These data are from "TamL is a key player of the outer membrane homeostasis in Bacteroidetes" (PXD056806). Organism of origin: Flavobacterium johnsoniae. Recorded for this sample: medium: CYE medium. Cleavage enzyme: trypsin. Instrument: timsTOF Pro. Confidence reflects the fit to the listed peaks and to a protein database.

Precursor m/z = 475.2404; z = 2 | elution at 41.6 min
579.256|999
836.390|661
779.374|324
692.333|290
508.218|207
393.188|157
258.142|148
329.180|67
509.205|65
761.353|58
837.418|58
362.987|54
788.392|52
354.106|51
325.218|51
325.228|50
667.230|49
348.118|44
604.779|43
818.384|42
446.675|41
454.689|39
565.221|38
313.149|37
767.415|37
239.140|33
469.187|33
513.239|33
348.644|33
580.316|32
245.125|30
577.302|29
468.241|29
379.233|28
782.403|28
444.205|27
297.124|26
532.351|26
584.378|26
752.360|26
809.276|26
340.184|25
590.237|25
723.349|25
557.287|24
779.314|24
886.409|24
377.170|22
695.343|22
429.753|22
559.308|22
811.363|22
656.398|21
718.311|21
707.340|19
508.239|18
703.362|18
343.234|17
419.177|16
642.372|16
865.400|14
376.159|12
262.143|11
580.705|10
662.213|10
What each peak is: {"393.19": "y3", "508.22": "y4", "579.26": "y5", "692.33": "y6", "779.37": "y7", "836.39": "y8", "258.14": "b3", "557.29": "b6", "245.13": "y2-NH3", "376.16": "y3-NH3", "761.35": "y7-H2O", "818.38": "y8-H2O", "329.18": "GSIA internal"}
Proposed peptide: LGSIADMSR (prob. 99%)
Modified residues: none
Molecular formula: C38H68N12O14S
Error: -3.8 ppm
Explained intensity: 66%
Backbone bonds with an ion: 6 of 8
Order taken from the database: M7-R9